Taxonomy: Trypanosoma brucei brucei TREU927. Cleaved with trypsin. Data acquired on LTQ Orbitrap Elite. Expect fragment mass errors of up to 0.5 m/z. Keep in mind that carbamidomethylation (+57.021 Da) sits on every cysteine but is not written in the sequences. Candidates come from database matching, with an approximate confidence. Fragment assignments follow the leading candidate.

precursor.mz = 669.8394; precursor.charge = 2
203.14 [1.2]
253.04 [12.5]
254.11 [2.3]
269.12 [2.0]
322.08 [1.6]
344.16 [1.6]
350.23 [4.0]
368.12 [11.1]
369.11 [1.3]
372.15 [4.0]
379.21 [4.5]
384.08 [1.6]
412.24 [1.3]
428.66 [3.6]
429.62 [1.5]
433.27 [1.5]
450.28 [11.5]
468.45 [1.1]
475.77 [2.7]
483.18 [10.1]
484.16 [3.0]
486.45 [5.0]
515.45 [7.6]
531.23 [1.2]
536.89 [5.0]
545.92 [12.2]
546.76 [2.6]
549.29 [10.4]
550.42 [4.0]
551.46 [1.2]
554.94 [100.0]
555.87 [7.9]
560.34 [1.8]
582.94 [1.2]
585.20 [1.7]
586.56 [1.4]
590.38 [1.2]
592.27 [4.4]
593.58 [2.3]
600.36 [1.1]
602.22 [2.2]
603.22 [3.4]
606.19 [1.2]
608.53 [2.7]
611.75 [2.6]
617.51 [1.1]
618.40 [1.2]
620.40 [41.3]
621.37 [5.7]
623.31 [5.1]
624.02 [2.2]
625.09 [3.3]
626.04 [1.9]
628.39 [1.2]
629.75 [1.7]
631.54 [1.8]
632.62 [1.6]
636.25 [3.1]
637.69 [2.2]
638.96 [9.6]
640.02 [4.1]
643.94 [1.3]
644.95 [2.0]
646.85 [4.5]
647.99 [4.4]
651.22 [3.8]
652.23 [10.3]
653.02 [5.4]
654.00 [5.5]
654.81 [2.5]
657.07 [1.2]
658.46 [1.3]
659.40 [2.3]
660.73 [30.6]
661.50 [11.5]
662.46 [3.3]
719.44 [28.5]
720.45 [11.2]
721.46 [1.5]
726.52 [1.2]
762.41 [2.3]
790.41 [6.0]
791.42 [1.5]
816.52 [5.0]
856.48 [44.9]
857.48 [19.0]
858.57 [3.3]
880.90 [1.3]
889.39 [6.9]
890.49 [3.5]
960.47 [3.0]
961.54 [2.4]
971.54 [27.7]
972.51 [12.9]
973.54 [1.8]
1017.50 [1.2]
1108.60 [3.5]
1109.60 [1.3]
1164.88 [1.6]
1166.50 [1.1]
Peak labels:
379.21 → y3+
450.28 → y4+
549.29 → y5+
719.44 → y7+
856.48 → y8+
971.54 → y9+
486.45 → y9++
1108.60 → y10+
554.94 → y10++
368.12 → b3+
483.18 → b4+
790.41 → b7+
889.39 → b8+
960.47 → b9+
545.92 → y10-H2O++
350.23 → b3-H2O+
602.22 → b5-H2O+
659.40 → b6-H2O+
592.27 → a5+
762.41 → a7+
620.40 → y11++ or b5+
660.73 → precursor-H2O++
369.11 → b3+ isotope
484.16 → b4+ isotope
550.42 → y5+ isotope
720.45 → y7+ isotope
791.42 → b7+ isotope
857.48 → y8+ isotope
890.49 → b8+ isotope
972.51 → y9+ isotope
1109.60 → y10+ isotope
Suggested sequence: VMHDHGLVAGFR, 99%
Chemical formula: C59H91N19O15S | Monoisotopic mass: 1337.6663 Da | Precursor mass error: -1.5 ppm | Bonds covered: 7 of 11 | Protein match: 30S ribosomal protein S8, putative (Tb10.389.0130, Q388R7) | Residues: 184-195 | Stretches of unproven order: V1-M2, G6-L7, G10-R12